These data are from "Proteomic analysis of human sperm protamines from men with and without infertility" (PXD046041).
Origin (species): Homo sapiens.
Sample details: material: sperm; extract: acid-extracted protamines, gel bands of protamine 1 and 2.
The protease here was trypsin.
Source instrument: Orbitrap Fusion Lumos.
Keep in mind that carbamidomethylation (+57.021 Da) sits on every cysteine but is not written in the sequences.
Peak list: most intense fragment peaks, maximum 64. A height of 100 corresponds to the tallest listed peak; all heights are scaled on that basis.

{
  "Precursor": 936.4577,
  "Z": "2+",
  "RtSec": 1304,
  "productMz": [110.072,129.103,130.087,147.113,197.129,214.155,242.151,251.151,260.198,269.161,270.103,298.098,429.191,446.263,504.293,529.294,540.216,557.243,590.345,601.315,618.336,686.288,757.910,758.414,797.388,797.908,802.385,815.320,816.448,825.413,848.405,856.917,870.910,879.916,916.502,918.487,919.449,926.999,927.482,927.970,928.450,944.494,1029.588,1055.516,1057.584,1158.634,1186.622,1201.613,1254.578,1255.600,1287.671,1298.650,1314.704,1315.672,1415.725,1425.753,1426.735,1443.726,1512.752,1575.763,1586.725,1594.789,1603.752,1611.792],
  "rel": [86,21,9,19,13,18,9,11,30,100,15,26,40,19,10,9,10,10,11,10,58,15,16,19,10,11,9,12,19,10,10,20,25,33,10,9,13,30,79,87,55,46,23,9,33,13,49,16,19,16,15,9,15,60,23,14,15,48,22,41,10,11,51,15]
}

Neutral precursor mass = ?
From (m/z − 1.00728) × 2 we get 1870.901 Da.

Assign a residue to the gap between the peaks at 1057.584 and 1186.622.
Here the gap is 129.038, a match for glutamate (E) with its residue mass of 129.043.

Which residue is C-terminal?
Leucine or isoleucine (L/I).

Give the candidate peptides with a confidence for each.
RLSFNPTQLEEQCHI
Estimated probability: 99%

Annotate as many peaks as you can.
269.161 = y2; 429.191 = y3; 686.288 = y5; 1254.578 = y10; 504.293 = b4; 618.336 = b5; 944.494 = b8; 1057.584 = b9; 529.294 = b9²⁺; 1186.622 = b10; 1315.672 = b11; 1443.726 = b12; 1603.752 = b13; 802.385 = b13²⁺; 870.910 = b14²⁺; 251.151 = y2-H2O; 601.315 = b5-NH3; 1298.650 = b11-NH3; 1586.725 = b13-NH3; 590.345 = a5; 916.502 = a8; 1029.588 = a9; 1158.634 = a10; 1287.671 = a11; 1415.725 = a12; 1575.763 = a13; 214.155 = internal QL-CO; 242.151 = internal QL; 270.103 = internal CH-CO; 298.098 = internal CH; 110.072 = imm. H

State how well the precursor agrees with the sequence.
The computed m/z is 936.4571; the error is therefore +0.7 ppm.

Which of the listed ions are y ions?
y2, y3, y5 and y10.

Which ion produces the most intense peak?
Peak at m/z 269.161, assigned y2: the last 2 residues (HI), charge 1+.

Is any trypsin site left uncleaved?
It contains 1, located after R1.